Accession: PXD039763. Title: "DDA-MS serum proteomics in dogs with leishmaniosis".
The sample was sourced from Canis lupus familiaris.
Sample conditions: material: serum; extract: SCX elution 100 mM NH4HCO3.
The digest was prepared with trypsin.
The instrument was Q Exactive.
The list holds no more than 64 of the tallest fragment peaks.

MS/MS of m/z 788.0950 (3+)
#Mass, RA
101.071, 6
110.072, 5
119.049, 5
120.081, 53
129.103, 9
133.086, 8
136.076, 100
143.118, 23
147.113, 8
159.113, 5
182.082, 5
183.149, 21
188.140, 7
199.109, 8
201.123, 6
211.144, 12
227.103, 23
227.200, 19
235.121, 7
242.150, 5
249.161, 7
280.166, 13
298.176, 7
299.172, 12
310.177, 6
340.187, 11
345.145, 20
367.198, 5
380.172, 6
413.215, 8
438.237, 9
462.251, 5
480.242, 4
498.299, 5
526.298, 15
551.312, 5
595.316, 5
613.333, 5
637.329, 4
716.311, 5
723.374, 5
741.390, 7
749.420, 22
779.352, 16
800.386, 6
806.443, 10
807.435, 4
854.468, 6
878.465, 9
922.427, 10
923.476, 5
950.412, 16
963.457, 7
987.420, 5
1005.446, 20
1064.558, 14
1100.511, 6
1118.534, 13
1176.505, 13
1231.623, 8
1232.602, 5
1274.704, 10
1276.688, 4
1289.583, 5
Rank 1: (cam)-LQGGLSQLSFPLSVEPTLGAYK, 0.65
Assigned peaks:
m/z 101.071: imm. Q
m/z 120.081: imm. F
m/z 129.103: y1-H2O
m/z 136.076: imm. Y
m/z 143.118: a1
m/z 147.113: y1
m/z 183.149: int PL-CO
m/z 199.109: int PT
m/z 201.123: int LS
m/z 211.144: int PL
m/z 227.103: int EP
m/z 242.150: int QL
m/z 280.166: int PLS-H2O
m/z 298.176: int PLS
m/z 299.172: b2
m/z 310.177: y2
m/z 413.215: b4
m/z 438.237: y4
m/z 526.298: b5
m/z 595.316: b6-H2O
m/z 613.333: b6
m/z 723.374: b7-H2O
m/z 741.390: b7
m/z 749.420: y7
m/z 854.468: b8
m/z 878.465: y8
m/z 1064.558: y10
m/z 1274.704: y12